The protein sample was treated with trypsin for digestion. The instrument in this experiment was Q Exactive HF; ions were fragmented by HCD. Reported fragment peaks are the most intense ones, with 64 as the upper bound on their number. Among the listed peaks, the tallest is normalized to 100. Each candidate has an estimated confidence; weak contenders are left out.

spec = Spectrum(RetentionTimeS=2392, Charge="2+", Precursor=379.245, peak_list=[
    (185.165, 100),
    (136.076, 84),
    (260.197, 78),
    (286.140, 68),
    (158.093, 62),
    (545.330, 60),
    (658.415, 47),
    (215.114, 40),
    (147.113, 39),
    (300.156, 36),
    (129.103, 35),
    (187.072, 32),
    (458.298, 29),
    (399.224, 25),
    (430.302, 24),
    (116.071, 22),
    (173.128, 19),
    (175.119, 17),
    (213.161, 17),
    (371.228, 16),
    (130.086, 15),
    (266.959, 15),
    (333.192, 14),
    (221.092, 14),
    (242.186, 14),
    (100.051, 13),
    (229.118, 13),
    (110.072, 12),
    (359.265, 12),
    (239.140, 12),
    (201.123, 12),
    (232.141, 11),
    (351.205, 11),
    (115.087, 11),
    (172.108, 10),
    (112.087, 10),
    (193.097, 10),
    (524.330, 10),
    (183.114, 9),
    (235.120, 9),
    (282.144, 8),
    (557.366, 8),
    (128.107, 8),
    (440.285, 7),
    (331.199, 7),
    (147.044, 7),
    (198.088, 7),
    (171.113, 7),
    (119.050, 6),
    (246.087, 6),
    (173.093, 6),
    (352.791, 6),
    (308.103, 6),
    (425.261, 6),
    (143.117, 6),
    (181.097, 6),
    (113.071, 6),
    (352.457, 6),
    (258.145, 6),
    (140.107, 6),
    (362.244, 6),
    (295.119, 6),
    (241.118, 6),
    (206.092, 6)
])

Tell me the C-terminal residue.
Lysine [K].

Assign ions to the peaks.
147.113: y1, 260.197: y2, 359.265: y3, 430.302: y4, 545.330: y5, 658.415: y6, 213.161: b2, 399.224: b4, 129.103: y1-H2O, 130.086: y1-NH3, 242.186: y2-H2O, 185.165: a2, 371.228: a4, 286.140: int DAV, 300.156: int LDA

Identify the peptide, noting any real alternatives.
VLDAVLK
Match probability: 0.99
Alternative assignments: none found

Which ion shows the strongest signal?
For m/z 185.165, the assignment is a2: the first 2 residues (VL), charge 1+, minus CO.

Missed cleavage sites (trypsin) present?
The peptide contains none.

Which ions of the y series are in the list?
y1, y2, y3, y4, y5 and y6.

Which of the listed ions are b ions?
b2 and b4.